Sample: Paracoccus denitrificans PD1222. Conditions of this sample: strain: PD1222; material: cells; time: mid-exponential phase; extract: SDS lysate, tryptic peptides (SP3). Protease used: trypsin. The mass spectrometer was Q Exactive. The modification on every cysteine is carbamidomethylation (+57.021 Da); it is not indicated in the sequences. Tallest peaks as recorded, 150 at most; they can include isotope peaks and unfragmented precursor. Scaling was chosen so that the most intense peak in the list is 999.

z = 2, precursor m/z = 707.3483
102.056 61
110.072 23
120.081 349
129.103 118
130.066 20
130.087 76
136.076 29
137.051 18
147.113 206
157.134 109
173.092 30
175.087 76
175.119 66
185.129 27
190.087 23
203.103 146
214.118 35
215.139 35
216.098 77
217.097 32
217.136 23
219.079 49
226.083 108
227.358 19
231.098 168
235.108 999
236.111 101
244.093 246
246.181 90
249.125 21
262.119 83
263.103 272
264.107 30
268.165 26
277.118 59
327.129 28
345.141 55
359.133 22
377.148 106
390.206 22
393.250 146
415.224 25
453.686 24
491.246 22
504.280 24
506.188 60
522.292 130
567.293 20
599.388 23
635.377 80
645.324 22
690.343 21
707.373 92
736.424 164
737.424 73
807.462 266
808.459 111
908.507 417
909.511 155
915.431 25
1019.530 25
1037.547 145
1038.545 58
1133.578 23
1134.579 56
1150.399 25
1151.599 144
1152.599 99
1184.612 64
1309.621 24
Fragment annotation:
- y1 +K, 147.11
- y2 +V, 246.18
- y3 +F, 393.25
- y4 +E, 522.29
- y5 +L, 635.38
- y6 +T, 736.42
- y7 +A, 807.46
- y8 +T, 908.51
- y9 +E, 1037.55
- y10 +N, 1151.60
- b2 +DF, 263.10
- b3 +N, 377.15
- b4 +E, 506.19
- y1-H2O, 129.10
- y1-NH3, 130.09
- y4-H2O, 504.28
- y10-H2O, 1133.58
- y10-NH3, 1134.58
- y10-H2O 2+, 567.29
- b3-H2O, 359.13
- a2, 235.11
- internal-TA, 173.09
- internal-ET-CO, 203.10
- internal-TL, 215.14
- internal-NE-CO, 216.10
- internal-NE-H2O, 226.08
- internal-ET, 231.10
- internal-NE, 244.09
- internal-EF-CO, 249.13
- internal-FN, 262.12
- internal-EF, 277.12
- internal-NET-H2O, 327.13
- internal-NET, 345.14
- E immonium, 102.06
- F immonium, 120.08
- a2 iso1, 236.11
- b2 iso1, 264.11
- y6 iso1, 737.42
- y7 iso1, 808.46
- y8 iso1, 909.51
- y9 iso1, 1038.55
- y10 iso1, 1152.60
Rank 1: DFNETATLEFVK
Est. probability: 99%
Formula: C64H96N14O22
Calculated monoisotopic mass: 1412.6824 Da
Precursor mass error: -0.2 ppm
Share of listed intensity explained: 85%
Bond coverage: 10 of 11
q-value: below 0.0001
Source protein: DNA-directed RNA polymerase subunit beta (rpoB, A1B015)
Location: 65-76